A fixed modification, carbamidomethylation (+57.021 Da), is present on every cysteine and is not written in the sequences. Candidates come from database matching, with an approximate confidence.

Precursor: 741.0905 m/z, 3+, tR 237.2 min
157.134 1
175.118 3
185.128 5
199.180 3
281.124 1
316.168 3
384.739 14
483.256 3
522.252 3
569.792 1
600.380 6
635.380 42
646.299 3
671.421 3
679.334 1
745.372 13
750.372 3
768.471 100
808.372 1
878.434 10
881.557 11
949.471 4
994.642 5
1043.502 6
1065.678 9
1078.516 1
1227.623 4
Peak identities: 175.12 is y1 | 600.38 is y6 | 671.42 is y7 | 768.47 is y8 | 384.74 is y8++ | 881.56 is y9 | 994.64 is y10 | 1065.68 is y11 | 185.13 is b2 | 316.17 is b3 | 646.30 is b6 | 745.37 is b7 | 1043.50 is b10 | 1227.62 is b12 | 157.13 is a2 | 483.26 is int. PNSIA
Sequences that fit:
* ALMAQMVPNSIAILPAAAVAIR: very strong, 99%
Mods: none | Theoretical neutral mass: 2220.2487 Da | Precursor error: +0.5 ppm | Taxon: Pseudomonas putida | Residues whose order the peaks leave open: A1-L2, A4-M6, P8-S10, A17-I21

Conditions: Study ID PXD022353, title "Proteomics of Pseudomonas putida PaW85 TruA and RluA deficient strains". Sampled organism(s): Pseudomonas putida KT2440. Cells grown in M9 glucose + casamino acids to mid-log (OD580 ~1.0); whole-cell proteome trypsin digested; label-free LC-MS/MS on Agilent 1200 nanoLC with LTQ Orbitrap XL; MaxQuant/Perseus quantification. Conditions of this sample: strain: PaW85 (KT2440 isogenic); material: whole cells; genotype: truA deletion; medium: M9 glucose + casamino acids; time: mid-log phase. The digesting enzyme was trypsin. What were the spectra measured on? LTQ Orbitrap XL.